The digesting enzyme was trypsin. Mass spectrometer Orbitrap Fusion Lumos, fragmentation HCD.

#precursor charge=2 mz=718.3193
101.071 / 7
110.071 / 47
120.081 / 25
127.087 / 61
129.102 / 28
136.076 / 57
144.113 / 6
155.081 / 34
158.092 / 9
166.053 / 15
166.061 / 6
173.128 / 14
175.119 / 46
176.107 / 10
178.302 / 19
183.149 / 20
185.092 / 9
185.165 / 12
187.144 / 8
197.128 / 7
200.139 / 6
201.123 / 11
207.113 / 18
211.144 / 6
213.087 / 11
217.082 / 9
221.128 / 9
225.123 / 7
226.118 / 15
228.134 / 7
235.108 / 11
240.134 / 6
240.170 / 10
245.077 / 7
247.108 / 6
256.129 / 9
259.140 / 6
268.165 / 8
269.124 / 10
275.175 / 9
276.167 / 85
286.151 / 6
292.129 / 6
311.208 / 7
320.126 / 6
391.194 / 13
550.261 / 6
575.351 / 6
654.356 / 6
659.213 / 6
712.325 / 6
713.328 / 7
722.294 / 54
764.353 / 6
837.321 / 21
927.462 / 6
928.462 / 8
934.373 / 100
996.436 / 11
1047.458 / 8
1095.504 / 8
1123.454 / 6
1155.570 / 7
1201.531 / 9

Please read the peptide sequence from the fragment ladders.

The 2+ precursor at m/z 718.3193 corresponds to a neutral mass of 1434.624 Da.

From the C-terminus, the y series, with water plus one proton (19.018) as its origin:
y1 175.119: +156.101 = R
y2 276.167: +101.048 = T
y3 391.194: +115.027 = D
y 722.294: +331.100 = a gap, left open
y 837.321: +115.027 = D
y 934.373: +97.052 = P
y 1047.458: +113.085 = L/I
y 1201.531: +154.073 = a gap that may be G + P (this step gives no order)
Last y -> MH+ (whole peptide): 234.10 = a gap that may be A + Y, or F + S, or H + P (this step gives no order)

The b ions, taken from the N-terminus, build up from a proton (1.007):
b2 235.108: +234.101 = a gap that may be A + Y, or F + S, or H + P (this step gives no order)
b3 292.129: +57.021 = G

Given the precursor mass, the b ion at 292.129 and the y ion at 1047.458 break bonds that are 97.05 apart: P

So far the sequence reads {234.101}GPLPD{331.100}DTR, with masses in place of the unread parts. Read L as L or I.

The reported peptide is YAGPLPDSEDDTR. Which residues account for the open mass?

- YA: calculated 234.100, observed 234.101
- SED: calculated 331.102, observed 331.100
The whole peptide comes to 1434.626 Da, against 1434.624 measured.

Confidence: 99%
Assigned peaks: 175.119 y1; 276.167 y2; 391.194 y3; 722.294 y6; 837.321 y7; 934.373 y8; 1047.458 y9; 1201.531 y11; 235.108 b2; 292.129 b3; 158.092 y1-NH3; 259.140 y2-NH3; 207.113 a2; 127.087 internal GP-CO; 155.081 internal GP; 183.149 internal PL-CO; 185.092 internal PD-CO; 211.144 internal PL; 213.087 internal PD; 217.082 internal SE; 226.118 internal AGP; 245.077 internal ED; 268.165 internal GPL; 659.213 internal PDSEDD; 136.076 imm. Y